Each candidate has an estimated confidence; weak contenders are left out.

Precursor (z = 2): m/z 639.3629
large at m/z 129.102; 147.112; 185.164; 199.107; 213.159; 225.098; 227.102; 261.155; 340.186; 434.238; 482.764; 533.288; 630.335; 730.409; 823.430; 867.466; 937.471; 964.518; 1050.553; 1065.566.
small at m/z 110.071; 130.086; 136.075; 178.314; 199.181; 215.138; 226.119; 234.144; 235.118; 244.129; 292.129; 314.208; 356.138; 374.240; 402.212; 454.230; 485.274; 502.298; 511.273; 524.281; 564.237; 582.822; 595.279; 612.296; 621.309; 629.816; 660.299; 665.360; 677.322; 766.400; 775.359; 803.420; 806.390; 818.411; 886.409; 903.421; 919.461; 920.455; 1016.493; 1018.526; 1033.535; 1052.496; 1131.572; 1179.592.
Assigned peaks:
147.112 → y1 +K
374.240 → y4 +GGI
502.298 → y5 +Q
730.409 → y7 +VE
867.466 → y8 +H
434.238 → y8^2+
964.518 → y9 +P
482.764 → y9^2+
1065.566 → y10 +T
533.288 → y10^2+
582.822 → y11^2+ +V
213.159 → b2 +LV
314.208 → b3 +T
1018.526 → b10
129.102 → y1-H2O
130.086 → y1-NH3
485.274 → y5-NH3
524.281 → y10-H2O^2+
185.164 → a2
199.107 → int. TP
235.118 → int. PH
110.071 → imm H
Proposed sequence: LVTPHVEQGGIK (confidence 99%)
PTMs: none; Monoisotopic mass: 1276.7139 Da; Matched intensity: 54%; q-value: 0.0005; Neutral mass: 1276.711 Da

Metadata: Species listed for the study: Yarrowia lipolytica and Rhodotorula toruloides. Experimental condition: strain: IFO0880; material: cells; method: label-free data-dependent acquisition, Orbitrap Fusion Lumos. The proteins had been digested by trypsin. The peptide ions were fragmented by HCD.